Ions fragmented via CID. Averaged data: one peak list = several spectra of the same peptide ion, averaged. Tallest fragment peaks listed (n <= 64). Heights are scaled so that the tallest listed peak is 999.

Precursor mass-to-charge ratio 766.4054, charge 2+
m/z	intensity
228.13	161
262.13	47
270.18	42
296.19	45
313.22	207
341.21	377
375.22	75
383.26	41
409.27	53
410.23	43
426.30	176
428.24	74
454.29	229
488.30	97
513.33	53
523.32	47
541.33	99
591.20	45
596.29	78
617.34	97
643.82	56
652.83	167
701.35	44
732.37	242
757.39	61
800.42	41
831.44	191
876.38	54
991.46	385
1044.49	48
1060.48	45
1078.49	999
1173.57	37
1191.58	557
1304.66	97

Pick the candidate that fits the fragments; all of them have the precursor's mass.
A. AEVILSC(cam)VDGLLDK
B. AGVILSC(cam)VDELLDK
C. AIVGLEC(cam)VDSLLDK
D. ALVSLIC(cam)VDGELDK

B, which is AGVILSC(cam)VDELLDK. Number of matched b and y ions: 4 for A, 19 for B, 9 for C and 2 for D.

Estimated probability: 99%
Matched peaks: {"y2 +DK": 262.13, "y3 +L": 375.22, "y4 +L": 488.30, "y5 +E": 617.34, "y6 +D": 732.37, "y7 +V": 831.44, "y8 +C(cam)": 991.46, "y9 +S": 1078.49, "y10 +L": 1191.58, "y10²⁺": 596.29, "y11 +I": 1304.66, "y11²⁺": 652.83, "b3 +AGV": 228.13, "b4 +I": 341.21, "b5 +L": 454.29, "b6 +S": 541.33, "b7 +C(cam)": 701.35, "b8 +V": 800.42, "b10 +DE": 1044.49, "y9-H2O": 1060.48, "y10-H2O": 1173.57, "y11-H2O²⁺": 643.82, "b6-H2O": 523.32, "a4": 313.22, "a5": 426.30, "a6": 513.33, "p-H2O²⁺": 757.39, "GVI internal": 270.18, "GVIL internal": 383.26}